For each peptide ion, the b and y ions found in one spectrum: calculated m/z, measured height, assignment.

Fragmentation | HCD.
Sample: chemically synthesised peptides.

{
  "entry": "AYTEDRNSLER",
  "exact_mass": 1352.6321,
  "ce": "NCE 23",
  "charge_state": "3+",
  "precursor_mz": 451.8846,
  "msms": [[235.1077, 8, "b2"], [387.7145, 2, "y6++"], [445.2279, 5, "y7++"], [509.7492, 9, "y8++"], [560.2731, 100, "y9++"], [641.8047, 12, "y10++"]]
}

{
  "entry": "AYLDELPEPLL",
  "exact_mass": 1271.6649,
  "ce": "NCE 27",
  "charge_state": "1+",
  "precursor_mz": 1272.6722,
  "msms": [[342.2387, 75, "y3"], [463.2187, 8, "b4"], [568.3341, 100, "y5"], [592.2613, 27, "b5"], [681.4182, 12, "y6"], [705.3454, 31, "b6"], [802.3981, 7, "b7"], [931.4407, 15, "b8"], [1028.4935, 5, "b9"], [1141.5775, 9, "b10"]]
}

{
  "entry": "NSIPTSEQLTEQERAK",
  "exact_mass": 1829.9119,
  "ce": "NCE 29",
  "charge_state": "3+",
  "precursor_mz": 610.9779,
  "msms": [[202.0822, 10, "b2"], [315.1663, 11, "b3"], [374.2510, 1, "y3"], [631.3522, 2, "y5"], [659.8335, 6, "y11++"], [710.3574, 6, "y12++"], [758.8837, 100, "y13++"], [760.3948, 2, "y6"], [815.4258, 7, "y14++"], [861.4424, 5, "y7"], [974.5266, 3, "y8"], [1102.5851, 2, "y9"], [1318.6598, 2, "y11"]]
}

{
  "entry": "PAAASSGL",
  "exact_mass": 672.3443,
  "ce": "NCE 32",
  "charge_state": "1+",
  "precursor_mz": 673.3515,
  "msms": [[169.0972, 41, "b2"], [189.1234, 7, "y2"], [240.1343, 100, "b3"], [276.1554, 10, "y3"], [311.1714, 71, "b4"], [363.1874, 11, "y4"], [398.2034, 34, "b5"], [434.2245, 9, "y5"], [485.2354, 8, "b6"], [505.2617, 11, "y6"], [542.2569, 6, "b7"]]
}

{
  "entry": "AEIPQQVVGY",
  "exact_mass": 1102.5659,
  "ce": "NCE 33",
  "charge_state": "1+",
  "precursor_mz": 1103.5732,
  "msms": [[182.0812, 5, "y1"], [201.0870, 23, "b2"], [239.1026, 7, "y2"], [314.1711, 14, "b3"], [338.1711, 14, "y3"], [437.2395, 5, "y4"], [539.2824, 11, "b5"], [565.2980, 21, "y5"], [667.3409, 34, "b6"], [693.3566, 4, "y6"], [766.4094, 57, "b7"], [790.4094, 100, "y7"], [865.4778, 14, "b8"], [903.4935, 11, "y8"]]
}